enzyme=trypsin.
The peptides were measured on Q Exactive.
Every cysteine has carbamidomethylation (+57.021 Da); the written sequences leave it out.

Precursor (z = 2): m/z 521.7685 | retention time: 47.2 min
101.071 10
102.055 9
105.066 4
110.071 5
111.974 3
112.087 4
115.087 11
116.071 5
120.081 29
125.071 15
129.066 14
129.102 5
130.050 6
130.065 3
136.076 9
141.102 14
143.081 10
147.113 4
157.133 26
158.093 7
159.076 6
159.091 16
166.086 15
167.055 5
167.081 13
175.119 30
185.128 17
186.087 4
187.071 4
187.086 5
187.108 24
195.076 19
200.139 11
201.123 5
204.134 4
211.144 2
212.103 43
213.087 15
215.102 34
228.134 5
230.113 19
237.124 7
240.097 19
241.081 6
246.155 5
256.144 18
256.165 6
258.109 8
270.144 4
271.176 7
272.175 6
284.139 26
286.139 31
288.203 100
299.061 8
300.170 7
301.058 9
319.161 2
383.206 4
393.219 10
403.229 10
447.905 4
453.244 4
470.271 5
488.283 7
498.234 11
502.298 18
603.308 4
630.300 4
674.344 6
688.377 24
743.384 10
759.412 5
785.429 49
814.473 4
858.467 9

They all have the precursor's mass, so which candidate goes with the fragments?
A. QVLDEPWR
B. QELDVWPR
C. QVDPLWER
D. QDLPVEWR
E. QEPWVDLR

E, QEPWVDLR.

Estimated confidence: firm
Assignments: [(175.119, "y1"), (288.203, "y2"), (403.229, "y3"), (502.298, "y4"), (688.377, "y5"), (785.429, "y6"), (393.219, "y6++"), (258.109, "b2"), (158.093, "y1-NH3"), (271.176, "y2-NH3"), (240.097, "b2-H2O"), (241.081, "b2-NH3"), (101.071, "a1"), (230.113, "a2"), (383.206, "internal-PWV"), (498.234, "internal-PWVD"), (102.055, "imm. E"), (112.087, "imm. R-NH3"), (159.091, "imm. W")]